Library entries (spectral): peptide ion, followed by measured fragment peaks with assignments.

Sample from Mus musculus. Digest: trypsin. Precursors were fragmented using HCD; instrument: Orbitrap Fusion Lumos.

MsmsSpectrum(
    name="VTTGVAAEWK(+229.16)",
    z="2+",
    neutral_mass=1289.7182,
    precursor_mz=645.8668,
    mz=[143.081,155.118,157.097,159.076,159.092,171.113,173.128,178.204,183.113,185.092,201.123,203.103,213.123,224.103,226.082,227.175,228.134,230.150,230.170,240.134,242.113,255.170,258.145,260.124,266.150,272.124,284.161,295.177,296.160,311.171,313.187,314.171,315.166,323.172,329.182,331.198,341.182,359.193,376.276,382.209,385.208,394.209,394.245,400.219,412.219,430.230,430.266,440.251,458.261,465.246,483.257,501.267,511.287,545.329,562.355,673.387,691.398,744.425,762.435,815.462,833.472,932.540,989.561,1090.608],
    intensity=[3,2,3,6,2,2,9,5,9,6,10,3,4,2,2,2,5,3,18,4,10,3,16,7,2,3,7,3,2,3,2,2,2,8,4,9,15,12,49,2,3,4,3,2,6,4,4,3,2,3,3,2,2,2,82,12,52,2,72,4,100,11,16,12],
    assignment=["AA internal","","GV internal","TG internal","immonium W","VA internal","a2","","b2-H2O","TT-H2O internal","b2","TT internal","","","","","GVA internal","","whole tag","TGV-H2O internal","TTG-H2O internal","","TGV internal","TTG internal","","AAE internal","b3-H2O","","","","","","","","TGVA internal","a4","b4-H2O","b4","y1","","","","","","","","a5","b5-H2O","b5","","","","b6-H2O","y2-NH3","y2","y3-H2O","y3","y4-H2O","y4","y5-H2O","y5","y6","y7","y8"]
)
Conf.: 99%

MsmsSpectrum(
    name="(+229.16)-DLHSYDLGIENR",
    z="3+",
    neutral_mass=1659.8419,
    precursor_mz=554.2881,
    mz=[120.081,136.076,143.118,148.000,148.010,175.119,178.202,185.092,195.076,201.123,217.167,221.128,223.108,229.118,230.170,251.150,284.176,289.162,298.174,300.155,337.175,341.690,345.197,376.276,385.256,389.213,400.219,430.286,458.281,459.313,472.271,473.330,475.344,477.322,480.734,490.321,501.323,503.236,507.316,524.314,534.344,557.359,585.357,588.309,595.340,601.388,606.373,630.365,634.358,658.315,701.393,702.624,707.429,708.434,735.404,744.375,786.910,899.501,939.283,979.481,980.487,1067.516,1255.786,1316.375],
    intensity=[40,36,10,7,7,33,91,8,9,10,8,8,11,7,51,11,16,7,17,8,16,7,25,100,11,14,9,10,42,26,17,11,11,8,22,13,14,11,20,9,8,14,12,22,9,18,10,8,8,20,24,7,7,10,11,7,8,13,7,11,12,13,8,7],
    assignment=["","immonium Y","","","","y1","","","","","","","","","whole tag","","","y2","b3++","GIE internal","","b4++","b1","","","","","a2","b2","","","","","","b6++","","","","","","","","","y5","b3","","","","","","y6","","","","","","","","","y8","y8 M+1","","",""]
)
Conf.: 99%

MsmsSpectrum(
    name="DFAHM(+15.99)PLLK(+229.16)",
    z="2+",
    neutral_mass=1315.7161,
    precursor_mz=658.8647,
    mz=[120.081,159.113,166.061,178.204,181.108,183.149,192.077,193.108,198.076,199.181,204.077,208.072,209.103,211.144,221.103,227.175,230.170,235.108,244.093,263.103,285.102,292.141,294.181,296.197,314.208,334.140,350.252,355.141,356.139,356.172,376.276,384.167,391.771,426.178,443.204,454.173,460.301,471.199,484.288,489.360,526.241,542.368,545.379,554.236,602.444,604.387,612.426,618.234,626.867,681.487,697.482,699.497,732.446,755.510,782.534,789.467,795.436,846.531,887.467,904.494,919.592,1003.561,1090.594,1095.600],
    intensity=[1,2,1,4,6,1,1,7,4,4,5,2,7,2,8,3,13,10,3,6,6,3,2,3,2,2,1,1,2,3,33,2,2,2,19,2,4,27,2,31,6,2,1,6,9,4,2,4,6,2,3,100,1,2,32,5,1,4,1,11,2,1,2,2],
    assignment=["immonium F","","","","AH-CO internal","PL-CO internal","","","","LL-CO internal","","","AH internal","PL internal","","LL internal","whole tag","a2","","b2","HM(+15.99) internal","","","","","b3","y4++","","AHM(+15.99) internal","FAH internal","y1","","","","a4","","","b4","","y2","","","","b5-CH4SO","y3","","","b5","precursor-CH4SO++","y4-H2O","","y4","","","y5-CH4SO","","","y5","","","y6-CH4SO","","",""]
)
Conf.: 99%